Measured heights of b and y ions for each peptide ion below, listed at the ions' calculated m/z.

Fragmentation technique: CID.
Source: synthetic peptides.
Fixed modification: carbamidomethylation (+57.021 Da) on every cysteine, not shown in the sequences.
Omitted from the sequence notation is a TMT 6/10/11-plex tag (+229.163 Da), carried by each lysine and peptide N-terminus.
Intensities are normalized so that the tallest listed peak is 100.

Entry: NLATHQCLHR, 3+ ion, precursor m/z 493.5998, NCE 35
MZ 175.119 INT 21 y1
MZ 213.135 INT 6 y3^2+
MZ 312.178 INT 9 y2
MZ 344.213 INT 6 b1
MZ 357.179 INT 9 y5^2+
MZ 383.724 INT 15 b5^2+
MZ 425.262 INT 36 y3
MZ 447.753 INT 33 b6^2+
MZ 457.297 INT 55 b2
MZ 476.233 INT 100 y7^2+
MZ 511.751 INT 12 y8^2+
MZ 527.769 INT 12 b7^2+
MZ 528.334 INT 30 b3
MZ 568.293 INT 12 y9^2+
MZ 584.311 INT 24 b8^2+
MZ 585.293 INT 55 y4
MZ 629.382 INT 52 b4
MZ 652.840 INT 30 b9^2+
MZ 713.351 INT 45 y5
MZ 766.441 INT 12 b5
MZ 850.410 INT 6 y6

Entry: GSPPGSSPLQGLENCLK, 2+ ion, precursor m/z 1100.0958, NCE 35
MZ 374.224 INT 10 b2
MZ 376.276 INT 54 y1
MZ 471.276 INT 3 b3
MZ 489.360 INT 46 y2
MZ 568.329 INT 5 b4
MZ 595.824 INT 3 y8^2+
MZ 625.351 INT 5 b5
MZ 649.390 INT 10 y3
MZ 652.366 INT 5 y9^2+
MZ 700.892 INT 10 y10^2+
MZ 712.383 INT 12 b6
MZ 744.408 INT 10 y11^2+
MZ 763.433 INT 15 y4
MZ 799.415 INT 17 b7
MZ 816.435 INT 5 y13^2+
MZ 864.961 INT 14 y14^2+
MZ 892.476 INT 12 y5
MZ 896.468 INT 5 b8
MZ 913.488 INT 100 y15^2+
MZ 957.004 INT 17 y16^2+
MZ 1005.560 INT 8 y6
MZ 1009.552 INT 19 b9
MZ 1062.582 INT 41 y7
MZ 1137.610 INT 24 b10
MZ 1190.640 INT 10 y8
MZ 1194.632 INT 5 b11
MZ 1307.716 INT 7 b12
MZ 1400.777 INT 32 y10
MZ 1436.758 INT 8 b13
MZ 1487.809 INT 14 y11
MZ 1574.841 INT 10 y12
MZ 1631.862 INT 2 y13
MZ 1710.832 INT 12 b15
MZ 1728.915 INT 8 y14
MZ 1823.916 INT 19 b16
MZ 1825.968 INT 17 y15

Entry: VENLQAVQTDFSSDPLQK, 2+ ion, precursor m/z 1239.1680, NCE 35
MZ 376.276 INT 6 y1
MZ 458.281 INT 4 b2
MZ 504.334 INT 7 y2
MZ 572.324 INT 9 b3
MZ 617.418 INT 2 y3
MZ 685.408 INT 8 b4
MZ 714.471 INT 100 y4
MZ 813.467 INT 20 b5
MZ 829.498 INT 4 y5
MZ 884.504 INT 21 b6
MZ 916.530 INT 5 y6
MZ 983.572 INT 32 b7
MZ 1003.562 INT 7 y7
MZ 1075.052 INT 1 y17^2+
MZ 1111.631 INT 14 b8
MZ 1150.631 INT 28 y8
MZ 1212.679 INT 6 b9
MZ 1265.657 INT 6 y9
MZ 1327.706 INT 30 b10
MZ 1366.705 INT 12 y10
MZ 1474.774 INT 7 b11
MZ 1494.764 INT 15 y11
MZ 1561.806 INT 6 b12
MZ 1593.832 INT 12 y12
MZ 1648.838 INT 2 b13
MZ 1664.869 INT 11 y13
MZ 1763.865 INT 79 b14
MZ 1792.928 INT 5 y14
MZ 1906.012 INT 2 y15
MZ 1974.002 INT 2 b16

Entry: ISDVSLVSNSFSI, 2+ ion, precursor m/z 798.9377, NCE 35
MZ 343.254 INT 100 b1
MZ 366.202 INT 4 y3
MZ 430.286 INT 2 b2
MZ 453.234 INT 8 y4
MZ 545.313 INT 6 b3
MZ 567.277 INT 6 y5
MZ 644.382 INT 43 b4
MZ 654.309 INT 45 y6
MZ 731.414 INT 22 b5
MZ 753.378 INT 47 y7
MZ 844.498 INT 67 b6
MZ 866.462 INT 12 y8
MZ 943.566 INT 98 b7
MZ 953.494 INT 29 y9
MZ 1030.598 INT 20 b8
MZ 1144.641 INT 29 b9
MZ 1231.673 INT 14 b10
MZ 1254.621 INT 2 y12
MZ 1378.742 INT 4 b11

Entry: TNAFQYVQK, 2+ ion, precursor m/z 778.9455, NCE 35
MZ 331.218 INT 28 b1
MZ 376.276 INT 62 y1
MZ 383.737 INT 16 y4^2+
MZ 445.261 INT 36 b2
MZ 447.766 INT 10 y5^2+
MZ 504.334 INT 98 y2
MZ 516.298 INT 70 b3
MZ 521.300 INT 10 y6^2+
MZ 556.819 INT 4 y7^2+
MZ 603.403 INT 86 y3
MZ 613.840 INT 18 y8^2+
MZ 663.366 INT 100 b4
MZ 766.466 INT 74 y4
MZ 791.425 INT 66 b5
MZ 894.525 INT 58 y5
MZ 954.488 INT 82 b6
MZ 1041.593 INT 76 y6
MZ 1053.557 INT 86 b7
MZ 1112.630 INT 36 y7
MZ 1181.615 INT 58 b8
MZ 1226.673 INT 44 y8

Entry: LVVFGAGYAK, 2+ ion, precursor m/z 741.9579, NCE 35
MZ 343.254 INT 38 b1
MZ 376.276 INT 13 y1
MZ 398.232 INT 1 y6^2+
MZ 442.323 INT 44 b2
MZ 447.313 INT 9 y2
MZ 471.766 INT 17 y7^2+
MZ 521.300 INT 4 y8^2+
MZ 541.391 INT 44 b3
MZ 570.834 INT 6 y9^2+
MZ 610.376 INT 24 y3
MZ 667.398 INT 100 y4
MZ 688.460 INT 34 b4
MZ 745.481 INT 4 b5
MZ 795.456 INT 35 y6
MZ 816.518 INT 15 b6
MZ 873.540 INT 8 b7
MZ 942.525 INT 50 y7
MZ 1036.603 INT 11 b8
MZ 1041.593 INT 37 y8
MZ 1107.640 INT 9 b9
MZ 1140.661 INT 28 y9

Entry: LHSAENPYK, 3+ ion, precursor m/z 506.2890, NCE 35
MZ 240.660 INT 3 b2^2+
MZ 270.173 INT 2 y2^2+
MZ 284.176 INT 5 b3^2+
MZ 318.700 INT 68 y3^2+
MZ 319.695 INT 12 b4^2+
MZ 343.254 INT 2 b1
MZ 375.721 INT 14 y4^2+
MZ 376.276 INT 43 y1
MZ 384.216 INT 27 b5^2+
MZ 440.242 INT 10 y5^2+
MZ 441.238 INT 84 b6^2+
MZ 475.761 INT 6 y6^2+
MZ 480.313 INT 14 b2
MZ 489.764 INT 29 b7^2+
MZ 539.339 INT 31 y2
MZ 567.345 INT 6 b3
MZ 571.296 INT 11 b8^2+
MZ 587.806 INT 2 y8^2+
MZ 636.392 INT 100 y3
MZ 638.382 INT 16 b4
MZ 750.435 INT 9 y4
MZ 767.425 INT 14 b5
MZ 879.477 INT 2 y5
MZ 881.468 INT 22 b6

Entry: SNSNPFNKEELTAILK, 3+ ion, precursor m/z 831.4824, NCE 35
MZ 301.726 INT 5 y3^2+
MZ 317.202 INT 4 b1
MZ 376.276 INT 59 y1
MZ 387.768 INT 1 y5^2+
MZ 431.245 INT 6 b2
MZ 444.310 INT 5 y6^2+
MZ 489.360 INT 31 y2
MZ 508.831 INT 2 y7^2+
MZ 518.277 INT 5 b3
MZ 573.353 INT 4 y8^2+
MZ 602.444 INT 29 y3
MZ 632.320 INT 26 b4
MZ 673.481 INT 24 y4
MZ 674.375 INT 27 b8^2+
MZ 729.373 INT 7 b5
MZ 738.896 INT 33 b9^2+
MZ 774.529 INT 25 y5
MZ 803.417 INT 89 b10^2+
MZ 809.003 INT 100 y10^2+
MZ 859.959 INT 34 b11^2+
MZ 876.441 INT 12 b6
MZ 882.537 INT 6 y11^2+
MZ 887.613 INT 22 y6
MZ 910.483 INT 32 b12^2+
MZ 931.064 INT 31 y12^2+
MZ 946.002 INT 32 b13^2+
MZ 988.085 INT 10 y13^2+
MZ 990.484 INT 13 b7
MZ 1002.544 INT 44 b14^2+
MZ 1016.655 INT 13 y7
MZ 1031.601 INT 14 y14^2+
MZ 1059.086 INT 23 b15^2+
MZ 1088.623 INT 13 y15^2+
MZ 1145.698 INT 10 y8
MZ 1347.742 INT 2 b8
MZ 1476.785 INT 1 b9
MZ 1502.956 INT 8 y9

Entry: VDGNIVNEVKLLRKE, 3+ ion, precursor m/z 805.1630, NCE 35
MZ 329.239 INT 5 b1
MZ 444.266 INT 31 b2
MZ 501.287 INT 2 b3
MZ 505.318 INT 6 y2
MZ 615.330 INT 10 b4
MZ 622.926 INT 4 y6^2+
MZ 661.419 INT 7 y3
MZ 672.461 INT 38 y7^2+
MZ 728.414 INT 14 b5
MZ 736.982 INT 8 y8^2+
MZ 763.951 INT 13 b10^2+
MZ 774.503 INT 10 y4
MZ 794.003 INT 17 y9^2+
MZ 820.493 INT 9 b11^2+
MZ 827.482 INT 5 b6
MZ 843.538 INT 11 y10^2+
MZ 877.035 INT 5 b12^2+
MZ 887.588 INT 4 y5
MZ 900.080 INT 10 y11^2+
MZ 941.525 INT 4 b7
MZ 955.085 INT 5 b13^2+
MZ 957.101 INT 7 y12^2+
MZ 985.612 INT 100 y13^2+
MZ 1043.125 INT 44 y14^2+
MZ 1070.568 INT 11 b8
MZ 1169.636 INT 2 b9
MZ 1244.845 INT 3 y6
MZ 1343.914 INT 2 y7
MZ 1586.999 INT 1 y9

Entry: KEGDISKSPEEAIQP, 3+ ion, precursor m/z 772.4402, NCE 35
MZ 444.763 INT 27 b4^2+
MZ 587.428 INT 7 b1
MZ 723.450 INT 7 b7^2+
MZ 880.014 INT 7 b10^2+
MZ 944.535 INT 13 b11^2+
MZ 980.054 INT 33 b12^2+
MZ 1036.596 INT 100 b13^2+
MZ 1100.625 INT 33 b14^2+

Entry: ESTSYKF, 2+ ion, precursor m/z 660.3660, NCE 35
MZ 359.213 INT 34 b1
MZ 437.747 INT 1 y5^2+
MZ 446.245 INT 17 b2
MZ 523.344 INT 22 y2
MZ 547.292 INT 15 b3
MZ 577.827 INT 100 b6^2+
MZ 634.325 INT 17 b4
MZ 686.407 INT 24 y3
MZ 773.440 INT 27 y4
MZ 797.388 INT 16 b5
MZ 874.487 INT 24 y5
MZ 961.519 INT 72 y6

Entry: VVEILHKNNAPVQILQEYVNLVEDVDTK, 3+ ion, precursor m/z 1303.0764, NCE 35
MZ 376.276 INT 6 y1
MZ 428.307 INT 5 b2
MZ 460.792 INT 1 b6^2+
MZ 477.323 INT 38 y2
MZ 557.350 INT 13 b3
MZ 574.324 INT 3 y8^2+
MZ 592.350 INT 13 y3
MZ 631.346 INT 1 y9^2+
MZ 639.421 INT 9 b7^2+
MZ 670.434 INT 12 b4
MZ 691.419 INT 22 y4
MZ 696.442 INT 5 b8^2+
MZ 753.464 INT 14 b9^2+
MZ 762.411 INT 3 y11^2+
MZ 783.518 INT 18 b5
MZ 788.982 INT 28 b10^2+
MZ 806.446 INT 22 y5
MZ 826.933 INT 2 y12^2+
MZ 837.509 INT 4 b11^2+
MZ 887.043 INT 25 b12^2+
MZ 890.962 INT 4 y13^2+
MZ 920.577 INT 16 b6
MZ 935.488 INT 42 y6
MZ 947.504 INT 3 y14^2+
MZ 951.072 INT 65 b13^2+
MZ 1004.046 INT 5 y15^2+
MZ 1007.614 INT 49 b14^2+
MZ 1034.557 INT 47 y7
MZ 1064.156 INT 46 b15^2+
MZ 1068.075 INT 4 y16^2+
MZ 1117.609 INT 4 y17^2+
MZ 1128.186 INT 47 b16^2+
MZ 1147.641 INT 32 y8
MZ 1166.136 INT 4 y18^2+
MZ 1192.707 INT 73 b17^2+
MZ 1201.654 INT 6 y19^2+
MZ 1258.676 INT 27 y20^2+
MZ 1261.684 INT 100 y9
MZ 1274.239 INT 55 b18^2+
MZ 1277.835 INT 19 b7
MZ 1315.697 INT 3 y21^2+
MZ 1323.773 INT 51 b19^2+
MZ 1360.752 INT 26 y10
MZ 1380.794 INT 62 b20^2+
MZ 1391.877 INT 10 b8
MZ 1437.336 INT 86 b21^2+
MZ 1486.870 INT 41 b22^2+
MZ 1494.326 INT 27 y22^2+
MZ 1505.920 INT 20 b9
MZ 1523.815 INT 32 y11
MZ 1551.392 INT 33 b23^2+
MZ 1562.856 INT 19 y23^2+
MZ 1576.958 INT 33 b10
MZ 1608.905 INT 18 b24^2+
MZ 1619.398 INT 9 y24^2+
MZ 1652.858 INT 26 y12
MZ 1658.439 INT 14 b25^2+
MZ 1674.010 INT 3 b11
MZ 1675.940 INT 14 y25^2+
MZ 1715.953 INT 85 b26^2+
MZ 1766.477 INT 17 b27^2+
MZ 1773.079 INT 9 b12
MZ 1780.917 INT 23 y13
MZ 1789.995 INT 16 y27^2+
MZ 1894.001 INT 17 y14
MZ 1901.137 INT 3 b13

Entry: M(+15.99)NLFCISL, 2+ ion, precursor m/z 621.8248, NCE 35
MZ 219.134 INT 37 y2
MZ 332.218 INT 10 y3
MZ 377.206 INT 3 b1
MZ 491.249 INT 20 b2
MZ 492.249 INT 30 y4
MZ 604.333 INT 100 b3
MZ 639.317 INT 17 y5
MZ 751.401 INT 43 b4
MZ 752.401 INT 20 y6
MZ 911.432 INT 40 b5
MZ 1024.516 INT 87 b6